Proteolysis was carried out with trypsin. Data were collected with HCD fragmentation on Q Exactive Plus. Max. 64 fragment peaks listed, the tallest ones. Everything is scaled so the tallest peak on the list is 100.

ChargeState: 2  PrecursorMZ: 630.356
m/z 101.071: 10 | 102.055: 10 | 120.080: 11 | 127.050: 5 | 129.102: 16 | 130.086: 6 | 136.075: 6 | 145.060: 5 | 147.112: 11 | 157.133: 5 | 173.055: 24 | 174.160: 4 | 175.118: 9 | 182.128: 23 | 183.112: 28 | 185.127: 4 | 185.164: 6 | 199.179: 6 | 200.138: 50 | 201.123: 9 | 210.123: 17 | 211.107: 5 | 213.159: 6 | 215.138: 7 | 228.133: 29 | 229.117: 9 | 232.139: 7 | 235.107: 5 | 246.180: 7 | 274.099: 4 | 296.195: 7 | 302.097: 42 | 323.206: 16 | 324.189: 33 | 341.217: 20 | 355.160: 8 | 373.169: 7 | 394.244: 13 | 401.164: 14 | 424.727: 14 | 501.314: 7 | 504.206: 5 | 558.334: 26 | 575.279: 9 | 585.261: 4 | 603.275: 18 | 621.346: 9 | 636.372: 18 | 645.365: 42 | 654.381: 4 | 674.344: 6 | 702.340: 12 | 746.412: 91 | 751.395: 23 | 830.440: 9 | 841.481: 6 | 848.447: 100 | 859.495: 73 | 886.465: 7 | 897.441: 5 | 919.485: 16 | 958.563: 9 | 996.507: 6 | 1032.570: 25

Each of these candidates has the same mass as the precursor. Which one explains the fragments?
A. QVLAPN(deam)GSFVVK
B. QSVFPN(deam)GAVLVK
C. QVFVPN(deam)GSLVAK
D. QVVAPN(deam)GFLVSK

Chosen: A (QVLAPN(deam)GSFVVK). A count of matched b and y ions gives 10 for A, 2 for B, 3 for C and 3 for D.

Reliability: very strong, 99%
Fragment matches: y8 (848.447), a2 (200.138), b3-NH3 (324.189), b2 (228.133), y10 (1032.570), int. N(deam)G (173.055), y7 (751.395), b3 (341.217), int. PN(deam)GSFV (603.275), y6 (636.372), b2-H2O (210.123), b3-H2O (323.206), y1-H2O (129.102), y9 (919.485), y8²⁺ (424.727), b4-H2O (394.244), y1 (147.112), immonium F (120.080), a1 (101.071), y8-H2O (830.440), precursor-H2O²⁺ (621.346), y2 (246.180), int. VL (213.159), b10-H2O (996.507), y1-NH3 (130.086), int. VL-CO (185.164), int. SF (235.107), int. PN(deam)GSF (504.206), int. GS (145.060), int. GS-H2O (127.050), b9-H2O (897.441), b2-NH3 (211.107), int. LA-CO (157.133), int. LA (185.127)